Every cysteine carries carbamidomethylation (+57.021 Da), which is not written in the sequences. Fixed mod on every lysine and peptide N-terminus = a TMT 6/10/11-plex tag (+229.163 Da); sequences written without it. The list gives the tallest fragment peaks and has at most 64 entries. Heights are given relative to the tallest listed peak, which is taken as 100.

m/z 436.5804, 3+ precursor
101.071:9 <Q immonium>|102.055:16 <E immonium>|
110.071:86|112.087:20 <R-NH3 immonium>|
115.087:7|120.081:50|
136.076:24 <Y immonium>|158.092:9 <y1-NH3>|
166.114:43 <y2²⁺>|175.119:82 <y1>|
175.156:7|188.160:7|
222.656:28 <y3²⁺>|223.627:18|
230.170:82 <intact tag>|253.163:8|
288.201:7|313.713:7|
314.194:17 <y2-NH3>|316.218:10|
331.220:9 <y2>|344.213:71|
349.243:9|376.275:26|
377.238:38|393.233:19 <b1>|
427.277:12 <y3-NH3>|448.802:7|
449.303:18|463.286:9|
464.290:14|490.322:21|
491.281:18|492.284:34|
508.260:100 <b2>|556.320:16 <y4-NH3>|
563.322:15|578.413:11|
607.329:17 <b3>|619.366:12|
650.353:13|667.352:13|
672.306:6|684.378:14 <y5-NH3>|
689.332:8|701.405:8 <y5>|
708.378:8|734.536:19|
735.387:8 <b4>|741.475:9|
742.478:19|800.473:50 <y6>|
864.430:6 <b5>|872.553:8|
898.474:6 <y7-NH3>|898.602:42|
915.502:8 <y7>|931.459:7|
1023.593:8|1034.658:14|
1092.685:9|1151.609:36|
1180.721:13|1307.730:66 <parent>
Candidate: YDVQELRR [0.99]
Elemental formula: C54[13C]4H95N16[15N]O17; Monoisotopic mass: 1306.7196 Da; Mass error: -0.2 ppm; Order not fixed by the main ion series: none

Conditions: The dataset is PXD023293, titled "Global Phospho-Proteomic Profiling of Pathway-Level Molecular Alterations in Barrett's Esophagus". The sample was prepared from Homo sapiens. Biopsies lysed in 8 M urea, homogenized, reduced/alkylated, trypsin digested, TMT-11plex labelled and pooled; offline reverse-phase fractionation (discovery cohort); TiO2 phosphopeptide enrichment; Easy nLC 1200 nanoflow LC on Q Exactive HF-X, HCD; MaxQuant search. Recorded for this sample: material: esophageal biopsy; multiplexed: Barrett's esophagus, paired adjacent normal and non-Barrett's control biopsies. Enzymatic digestion was performed using trypsin. Source instrument: Q Exactive HF-X. Multiply charged fragments may be listed at their singly charged m/z, since the data were charge-deconvoluted.